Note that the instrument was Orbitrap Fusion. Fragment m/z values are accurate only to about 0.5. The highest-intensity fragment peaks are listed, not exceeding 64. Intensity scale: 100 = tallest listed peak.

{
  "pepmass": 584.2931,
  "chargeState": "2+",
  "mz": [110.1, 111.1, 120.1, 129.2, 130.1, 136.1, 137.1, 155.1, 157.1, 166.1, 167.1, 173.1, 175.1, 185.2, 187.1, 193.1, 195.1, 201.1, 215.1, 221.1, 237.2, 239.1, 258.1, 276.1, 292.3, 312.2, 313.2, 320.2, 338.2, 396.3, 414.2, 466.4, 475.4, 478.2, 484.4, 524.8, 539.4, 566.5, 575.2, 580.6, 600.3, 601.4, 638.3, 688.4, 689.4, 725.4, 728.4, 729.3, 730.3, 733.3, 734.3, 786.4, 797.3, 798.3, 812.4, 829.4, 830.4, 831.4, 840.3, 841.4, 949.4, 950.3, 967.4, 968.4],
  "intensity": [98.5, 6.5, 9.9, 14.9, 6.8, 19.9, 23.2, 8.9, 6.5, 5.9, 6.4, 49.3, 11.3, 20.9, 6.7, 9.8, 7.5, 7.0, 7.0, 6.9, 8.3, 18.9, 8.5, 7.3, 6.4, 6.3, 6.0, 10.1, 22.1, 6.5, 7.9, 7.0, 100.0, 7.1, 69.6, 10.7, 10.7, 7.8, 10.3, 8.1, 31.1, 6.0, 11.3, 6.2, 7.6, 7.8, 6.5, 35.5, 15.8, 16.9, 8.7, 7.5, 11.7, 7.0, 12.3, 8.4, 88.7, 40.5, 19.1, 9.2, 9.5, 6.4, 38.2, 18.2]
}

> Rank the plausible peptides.
TVHTEWTQR[+10.0083] - 99%

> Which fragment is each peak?
immonium H at 110.1; y_1-H2O at 167.1; a_2 at 173.1; y_1 at 185.2; b_2 at 201.1; y_2 at 313.2; b_3-H2O at 320.2; b_3 at 338.2; y_3-H2O at 396.3; y_3 at 414.2; y_7-H2O^2+ at 475.4; y_7^2+ at 484.4; y_8-H2O^2+ at 524.8; parent-H2O^2+ at 575.2; y_4 at 600.3; y_4 iso1 at 601.4; y_5 at 729.3; y_5 iso1 at 730.3; y_6-H2O at 812.4; y_6 at 830.4; y_6 iso1 at 831.4; y_7-H2O at 949.4; y_7-H2O iso1 at 950.3; y_7 at 967.4; y_7 iso1 at 968.4

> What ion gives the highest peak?
The m/z 475.4 peak is y_7-H2O^2+, meaning the last 7 residues (HTEWTQR), charge 2+ after loss of water.

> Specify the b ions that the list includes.
b2 and b3.

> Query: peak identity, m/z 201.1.
The ion b_2 accounts for m/z 201.1: the first 2 residues (TV), charge 1+.

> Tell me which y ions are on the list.
y1, y2, y3, y4, y5, y6 and y7.